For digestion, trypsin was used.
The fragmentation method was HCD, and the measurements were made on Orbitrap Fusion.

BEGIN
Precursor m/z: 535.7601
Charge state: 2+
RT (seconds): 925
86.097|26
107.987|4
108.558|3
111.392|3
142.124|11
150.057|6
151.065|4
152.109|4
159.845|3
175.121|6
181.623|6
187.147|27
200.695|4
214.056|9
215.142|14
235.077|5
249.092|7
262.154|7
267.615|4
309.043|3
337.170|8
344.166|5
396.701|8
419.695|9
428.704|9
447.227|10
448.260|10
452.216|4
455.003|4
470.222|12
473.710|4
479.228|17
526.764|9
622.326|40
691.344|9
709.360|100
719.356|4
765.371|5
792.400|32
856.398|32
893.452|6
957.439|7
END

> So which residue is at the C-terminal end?
R (arginine).

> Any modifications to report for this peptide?
Yes (oxidation on M3).

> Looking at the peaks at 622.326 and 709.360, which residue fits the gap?
Observed difference: 87.034. Matching residue: serine (S). Residue mass: 87.032.

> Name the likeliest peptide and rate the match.
LTM(ox)SSSSVSR [very high]

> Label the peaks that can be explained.
imm L/I (86.097); y1+ (175.121); a2+ (187.147); b2+ (215.142); internal-M(ox)S (235.077); internal-TM(ox) (249.092); y2+ (262.154); b3-H2O+ (344.166); y8-CH4SO++ (396.701); y8-H2O++ (419.695); y8++ (428.704); y9-CH4SO++ (447.227); y4+ (448.260); y9-H2O++ (470.222); y9++ (479.228); precursor-H2O++ (526.764); y6+ (622.326); y7-H2O+ (691.344); y7+ (709.360); y8-CH4SO+ (792.400); y8+ (856.398); y9-CH4SO+ (893.452); y9+ (957.439)

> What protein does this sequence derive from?
Probable transcription factor At3g04930 (At3g04930, Q9CAV7), residues 288 to 297 (other genes whose proteins hold it: 3).

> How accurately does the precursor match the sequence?
m/z (calc) = 535.7610; error = -1.6 ppm.